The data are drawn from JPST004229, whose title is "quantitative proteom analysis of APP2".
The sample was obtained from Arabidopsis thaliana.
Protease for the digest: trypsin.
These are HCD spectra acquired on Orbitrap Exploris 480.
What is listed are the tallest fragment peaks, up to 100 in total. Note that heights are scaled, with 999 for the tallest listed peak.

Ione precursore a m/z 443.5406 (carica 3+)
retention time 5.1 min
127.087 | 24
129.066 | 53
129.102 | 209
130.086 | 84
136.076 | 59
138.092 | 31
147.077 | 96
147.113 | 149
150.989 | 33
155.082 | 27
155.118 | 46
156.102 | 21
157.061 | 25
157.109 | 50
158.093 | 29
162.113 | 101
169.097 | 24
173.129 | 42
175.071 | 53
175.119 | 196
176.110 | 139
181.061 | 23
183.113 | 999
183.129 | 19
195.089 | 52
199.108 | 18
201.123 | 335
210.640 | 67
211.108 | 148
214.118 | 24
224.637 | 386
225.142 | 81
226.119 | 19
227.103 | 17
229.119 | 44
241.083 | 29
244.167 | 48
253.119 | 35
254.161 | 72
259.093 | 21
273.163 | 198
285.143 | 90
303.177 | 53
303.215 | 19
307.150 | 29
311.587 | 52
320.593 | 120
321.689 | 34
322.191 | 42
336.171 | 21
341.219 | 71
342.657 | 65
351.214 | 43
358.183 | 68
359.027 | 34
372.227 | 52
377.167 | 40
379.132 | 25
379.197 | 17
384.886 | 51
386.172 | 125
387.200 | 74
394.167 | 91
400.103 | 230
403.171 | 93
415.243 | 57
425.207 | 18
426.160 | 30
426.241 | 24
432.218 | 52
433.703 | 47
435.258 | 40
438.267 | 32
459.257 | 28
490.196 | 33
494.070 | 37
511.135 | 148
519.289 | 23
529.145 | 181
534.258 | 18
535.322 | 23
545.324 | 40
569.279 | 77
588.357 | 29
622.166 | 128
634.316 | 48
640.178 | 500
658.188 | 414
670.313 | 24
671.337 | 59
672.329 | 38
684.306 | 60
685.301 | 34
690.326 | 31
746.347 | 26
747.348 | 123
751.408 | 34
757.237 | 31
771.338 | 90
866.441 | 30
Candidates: {"SSSSNDYSRPTK": 0.70}
Interpreted peaks:
| m/z | ion |
|---|---|
| 129.102 | y1-H2O |
| 130.086 | y1-NH3 |
| 136.076 | imm Y |
| 147.077 | a2 |
| 147.113 | y1 |
| 157.061 | b2-H2O |
| 175.071 | b2 |
| 425.207 | y7-NH3++ |
| 534.258 | y9++ |
| 588.357 | y5 |
| 751.408 | y6 |
| 866.441 | y7 |